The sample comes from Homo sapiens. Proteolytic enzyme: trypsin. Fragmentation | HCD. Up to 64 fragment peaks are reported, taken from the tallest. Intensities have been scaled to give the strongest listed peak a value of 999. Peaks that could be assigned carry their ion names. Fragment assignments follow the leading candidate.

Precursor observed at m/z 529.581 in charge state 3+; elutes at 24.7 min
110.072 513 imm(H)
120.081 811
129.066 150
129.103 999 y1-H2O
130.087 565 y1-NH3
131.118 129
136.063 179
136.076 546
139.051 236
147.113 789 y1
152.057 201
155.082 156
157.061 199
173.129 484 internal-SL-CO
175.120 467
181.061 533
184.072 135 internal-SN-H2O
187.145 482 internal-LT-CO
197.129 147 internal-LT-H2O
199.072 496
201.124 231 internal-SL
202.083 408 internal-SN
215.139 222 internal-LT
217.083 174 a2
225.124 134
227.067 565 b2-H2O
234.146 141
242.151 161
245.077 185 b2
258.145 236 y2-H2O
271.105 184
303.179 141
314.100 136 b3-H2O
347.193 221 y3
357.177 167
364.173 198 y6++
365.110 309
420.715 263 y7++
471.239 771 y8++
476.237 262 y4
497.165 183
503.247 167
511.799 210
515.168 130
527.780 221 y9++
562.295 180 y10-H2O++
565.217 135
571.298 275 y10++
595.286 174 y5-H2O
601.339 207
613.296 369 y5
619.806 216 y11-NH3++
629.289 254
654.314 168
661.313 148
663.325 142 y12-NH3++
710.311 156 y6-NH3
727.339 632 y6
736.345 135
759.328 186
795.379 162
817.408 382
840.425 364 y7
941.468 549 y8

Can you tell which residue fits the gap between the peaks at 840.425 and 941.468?
Spacing 101.043 -> threonine (T), residue mass 101.048.

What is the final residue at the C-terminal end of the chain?
Lysine, symbol K.

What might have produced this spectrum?
EDSNSLTLNHEAEK
Confidence: 99%

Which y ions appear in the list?
y1, y3, y4, y5, y6, y7, y8, y9 and y10.